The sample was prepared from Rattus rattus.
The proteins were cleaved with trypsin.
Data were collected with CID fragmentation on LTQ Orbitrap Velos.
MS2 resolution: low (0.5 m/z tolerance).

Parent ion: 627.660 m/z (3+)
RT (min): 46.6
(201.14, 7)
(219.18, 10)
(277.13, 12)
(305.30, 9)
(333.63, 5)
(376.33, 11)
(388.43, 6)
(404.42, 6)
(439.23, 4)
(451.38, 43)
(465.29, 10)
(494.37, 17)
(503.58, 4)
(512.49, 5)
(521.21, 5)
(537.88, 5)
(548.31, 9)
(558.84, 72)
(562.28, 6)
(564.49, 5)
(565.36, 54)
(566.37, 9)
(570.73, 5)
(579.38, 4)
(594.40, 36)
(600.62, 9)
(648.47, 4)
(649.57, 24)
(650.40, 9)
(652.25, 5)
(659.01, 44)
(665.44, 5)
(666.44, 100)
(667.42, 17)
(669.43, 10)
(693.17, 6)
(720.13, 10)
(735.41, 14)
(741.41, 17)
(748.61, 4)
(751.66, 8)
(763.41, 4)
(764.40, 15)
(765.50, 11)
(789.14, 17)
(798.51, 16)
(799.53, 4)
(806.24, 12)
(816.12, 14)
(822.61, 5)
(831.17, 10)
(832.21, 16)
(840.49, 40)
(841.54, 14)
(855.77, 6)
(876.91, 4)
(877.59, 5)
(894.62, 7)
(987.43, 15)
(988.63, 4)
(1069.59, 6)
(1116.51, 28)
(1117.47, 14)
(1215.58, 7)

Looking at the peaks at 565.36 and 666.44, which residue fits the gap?
The gap is 101.08, which matches threonine (T), residue mass 101.05.

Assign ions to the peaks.
666.44 is y3, 558.84 is b6++, 565.36 is y2, 659.01 is b8++, 451.38 is y1, 840.49 is b4, 594.40 is b2, 1116.51 is b6, 494.37 is b5++, 667.42 is y3 isotope, 741.41 is b3, 987.43 is b5, 841.54 is b4 isotope, 1117.47 is b6 isotope, 765.50 is y4, 465.29 is b1, 548.31 is y2-NH3, 894.62 is y5, 1215.58 is b7, 512.49 is y6-H2O++, 570.73 is y7++, 521.21 is y6++, 877.59 is y5-NH3, 648.47 is y3-H2O

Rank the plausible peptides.
#1 (+304.21)-C(+57.02)EFVM(+15.99)EVTNK(+304.21)	99%

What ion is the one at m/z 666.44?
You are looking at y3 at m/z 666.44, which corresponds to the last 3 residues (TNK), charge 1+.

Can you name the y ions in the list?
y1, y2, y3, y4, y5, y6 and y7.

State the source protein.
UTP--glucose-1-phosphate uridylyltransferase (Ugp2, A0A9K3Y8H8, Rattus norvegicus), residues 276 to 285.

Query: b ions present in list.
b1, b2, b3, b4, b5, b6, b7 and b8.